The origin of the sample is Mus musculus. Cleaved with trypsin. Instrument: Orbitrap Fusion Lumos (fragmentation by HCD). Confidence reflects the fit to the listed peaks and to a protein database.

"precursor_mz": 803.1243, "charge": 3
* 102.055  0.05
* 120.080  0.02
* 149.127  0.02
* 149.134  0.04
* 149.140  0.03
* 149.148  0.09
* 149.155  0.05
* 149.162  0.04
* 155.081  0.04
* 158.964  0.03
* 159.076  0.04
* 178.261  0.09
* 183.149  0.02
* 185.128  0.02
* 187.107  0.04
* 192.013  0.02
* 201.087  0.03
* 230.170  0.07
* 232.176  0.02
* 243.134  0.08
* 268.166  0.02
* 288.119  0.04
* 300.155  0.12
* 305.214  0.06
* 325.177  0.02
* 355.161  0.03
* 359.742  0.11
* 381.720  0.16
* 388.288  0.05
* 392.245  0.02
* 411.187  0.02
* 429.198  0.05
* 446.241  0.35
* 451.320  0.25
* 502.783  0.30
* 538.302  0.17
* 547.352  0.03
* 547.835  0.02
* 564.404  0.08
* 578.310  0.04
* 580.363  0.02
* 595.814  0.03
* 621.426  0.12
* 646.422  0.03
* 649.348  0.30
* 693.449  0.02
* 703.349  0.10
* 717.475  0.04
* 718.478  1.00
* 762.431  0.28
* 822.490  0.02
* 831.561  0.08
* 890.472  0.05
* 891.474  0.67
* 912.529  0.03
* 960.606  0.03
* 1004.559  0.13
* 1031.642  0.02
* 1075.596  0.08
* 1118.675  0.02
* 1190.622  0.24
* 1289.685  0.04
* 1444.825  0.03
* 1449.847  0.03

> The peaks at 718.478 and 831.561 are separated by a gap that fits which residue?
The interval measures 113.083 and matches leucine or isoleucine (L/I), residue mass 113.084.

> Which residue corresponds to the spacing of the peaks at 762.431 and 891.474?
With a residue mass of 129.043, glutamate (E) matches the gap of 129.043.

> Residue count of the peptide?
It has 18 residues.

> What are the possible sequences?
[TMTpro]-SEGALELADVSAELPGLK[TMTpro] (almost certain, 99%)

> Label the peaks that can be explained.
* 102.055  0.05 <imm E>
* 120.080  0.02 <?>
* 149.127  0.02 <?>
* 149.134  0.04 <?>
* 149.140  0.03 <?>
* 149.148  0.09 <?>
* 149.155  0.05 <?>
* 149.162  0.04 <?>
* 155.081  0.04 <internal PG>
* 158.964  0.03 <?>
* 159.076  0.04 <internal SA>
* 178.261  0.09 <?>
* 183.149  0.02 <?>
* 185.128  0.02 <internal AL>
* 187.107  0.04 <internal VS>
* 192.013  0.02 <?>
* 201.087  0.03 <internal AE>
* 230.170  0.07 <?>
* 232.176  0.02 <?>
* 243.134  0.08 <internal LE>
* 268.166  0.02 <internal LPG>
* 288.119  0.04 <internal SAE>
* 300.155  0.12 <internal LAD>
* 305.214  0.06 <tag ion>
* 325.177  0.02 <?>
* 355.161  0.03 <?>
* 359.742  0.11 <y4 2+>
* 381.720  0.16 <?>
* 388.288  0.05 <?>
* 392.245  0.02 <b1>
* 411.187  0.02 <?>
* 429.198  0.05 <internal ELAD>
* 446.241  0.35 <?>
* 451.320  0.25 <y1>
* 502.783  0.30 <?>
* 538.302  0.17 <?>
* 547.352  0.03 <?>
* 547.835  0.02 <?>
* 564.404  0.08 <y2>
* 578.310  0.04 <b3>
* 580.363  0.02 <?>
* 595.814  0.03 <?>
* 621.426  0.12 <y3>
* 646.422  0.03 <?>
* 649.348  0.30 <b4>
* 693.449  0.02 <?>
* 703.349  0.10 <?>
* 717.475  0.04 <?>
* 718.478  1.00 <y4>
* 762.431  0.28 <b5>
* 822.490  0.02 <?>
* 831.561  0.08 <y5>
* 890.472  0.05 <?>
* 891.474  0.67 <b6>
* 912.529  0.03 <?>
* 960.606  0.03 <y6>
* 1004.559  0.13 <b7>
* 1031.642  0.02 <y7>
* 1075.596  0.08 <b8>
* 1118.675  0.02 <y8>
* 1190.622  0.24 <b9>
* 1289.685  0.04 <b10>
* 1444.825  0.03 <?>
* 1449.847  0.03 <?>

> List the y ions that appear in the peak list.
y1, y2, y3, y4, y5, y6, y7 and y8.

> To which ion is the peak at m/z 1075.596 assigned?
Identity of m/z 1075.596: b8 - the first 8 residues (SEGALELA), charge 1+.

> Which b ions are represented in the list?
b1, b3, b4, b5, b6, b7, b8, b9 and b10.